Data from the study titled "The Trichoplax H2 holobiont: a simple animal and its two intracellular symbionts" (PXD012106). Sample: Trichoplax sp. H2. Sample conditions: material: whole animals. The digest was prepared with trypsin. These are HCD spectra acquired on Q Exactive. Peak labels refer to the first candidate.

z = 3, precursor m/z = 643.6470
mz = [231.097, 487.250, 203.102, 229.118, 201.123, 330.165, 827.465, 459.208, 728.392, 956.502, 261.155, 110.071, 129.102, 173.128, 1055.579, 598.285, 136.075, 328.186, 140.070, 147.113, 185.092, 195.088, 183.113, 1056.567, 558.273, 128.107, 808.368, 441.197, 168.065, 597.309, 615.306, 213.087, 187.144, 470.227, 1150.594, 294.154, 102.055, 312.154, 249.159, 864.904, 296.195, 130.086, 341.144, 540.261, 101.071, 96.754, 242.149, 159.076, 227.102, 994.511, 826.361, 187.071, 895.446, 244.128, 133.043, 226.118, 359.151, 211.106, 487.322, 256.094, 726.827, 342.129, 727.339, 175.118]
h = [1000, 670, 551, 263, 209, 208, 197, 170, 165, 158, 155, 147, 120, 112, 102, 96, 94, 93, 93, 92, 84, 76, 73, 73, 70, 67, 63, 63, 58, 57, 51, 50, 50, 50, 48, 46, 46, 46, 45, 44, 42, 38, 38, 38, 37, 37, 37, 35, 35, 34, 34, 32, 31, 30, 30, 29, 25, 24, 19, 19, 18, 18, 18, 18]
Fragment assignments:
147.113	y1
726.827	y13^2
808.368	y14^2
864.904	y15^2
201.123	b2
129.102	y1-H2O
130.086	y1-NH3
183.113	b2-H2O
296.195	b3-H2O
826.361	b15-H2O^2
173.128	a2
102.055	imm(E)
133.043	imm(C(cam))
136.075	imm(Y)
Top candidate: VTLYGTC[+57.0215]SEEKNESALK, good, 90%
PTMs: carbamidomethylation on C7
Calculated monoisotopic mass: 1927.9197 Da
Explained intensity: 15%
Bond coverage: 4 of 16
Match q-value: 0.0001
Residues whose order the peaks leave open: V1-T2, G5-L16
Further peaks fit a co-eluting peptide: TEVEVIQPENK [z=2] - b2 231.097, y2 261.155, b3 330.165, b4 459.208, y4 487.250, b5 558.273, y5 615.306, y6 728.392, y7 827.465, y8 956.502, y9 1055.579